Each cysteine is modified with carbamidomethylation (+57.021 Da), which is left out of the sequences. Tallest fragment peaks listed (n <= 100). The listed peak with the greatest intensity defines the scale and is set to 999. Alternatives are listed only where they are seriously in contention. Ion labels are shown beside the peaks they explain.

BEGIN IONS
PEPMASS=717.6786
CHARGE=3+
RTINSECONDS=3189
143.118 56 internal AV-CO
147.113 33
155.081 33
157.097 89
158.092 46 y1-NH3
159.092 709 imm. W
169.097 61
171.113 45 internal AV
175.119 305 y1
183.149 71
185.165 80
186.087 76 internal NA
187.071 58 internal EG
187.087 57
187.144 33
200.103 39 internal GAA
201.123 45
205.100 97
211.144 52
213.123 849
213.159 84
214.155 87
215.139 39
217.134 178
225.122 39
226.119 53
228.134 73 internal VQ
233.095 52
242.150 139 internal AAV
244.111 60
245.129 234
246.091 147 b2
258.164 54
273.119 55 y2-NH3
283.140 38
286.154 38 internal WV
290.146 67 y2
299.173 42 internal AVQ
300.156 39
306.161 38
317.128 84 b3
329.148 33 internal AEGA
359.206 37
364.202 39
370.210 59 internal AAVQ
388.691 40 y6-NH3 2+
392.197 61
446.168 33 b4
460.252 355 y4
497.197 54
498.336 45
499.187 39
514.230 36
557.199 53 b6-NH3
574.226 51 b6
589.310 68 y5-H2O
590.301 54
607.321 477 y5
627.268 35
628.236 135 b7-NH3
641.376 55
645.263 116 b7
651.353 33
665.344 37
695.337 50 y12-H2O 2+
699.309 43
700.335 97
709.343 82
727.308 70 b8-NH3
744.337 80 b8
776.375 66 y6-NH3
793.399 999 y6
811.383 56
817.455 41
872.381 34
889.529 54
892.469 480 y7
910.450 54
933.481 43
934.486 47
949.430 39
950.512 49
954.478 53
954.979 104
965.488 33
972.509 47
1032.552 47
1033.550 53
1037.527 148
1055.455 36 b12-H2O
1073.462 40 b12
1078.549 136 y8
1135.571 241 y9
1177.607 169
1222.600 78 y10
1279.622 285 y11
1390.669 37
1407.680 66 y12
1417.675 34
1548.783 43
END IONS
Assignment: MNAEGAAVQGSGWVWFGLDR [almost certain, 99%]
Modified residues: none
Formula: C96H139N27O28S
Error: +6.3 ppm
Share of listed intensity explained: 58%
Protein: Superoxide dismutase [Mn] 2, mitochondrial (MSD2, Q9LYK8)
Position in protein: 148-167

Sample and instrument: The biological material was derived from Arabidopsis thaliana. Freeze-dried seeds extracted in Tris/sucrose/KCl/MgCl2 buffer with cycloheximide and chloramphenicol; chloroform/methanol precipitation; tryptic digest; Oasis HLB SPE cleanup; nanoAcquity 2-D UPLC coupled to Q Exactive HF. Experimental condition: strain: Columbia-0; material: germinating seeds; genotype: wild type; extract: total protein, chloroform/methanol precipitation, tryptic digest. enzyme=trypsin. MS instrument: Q Exactive HF | fragmentation: HCD.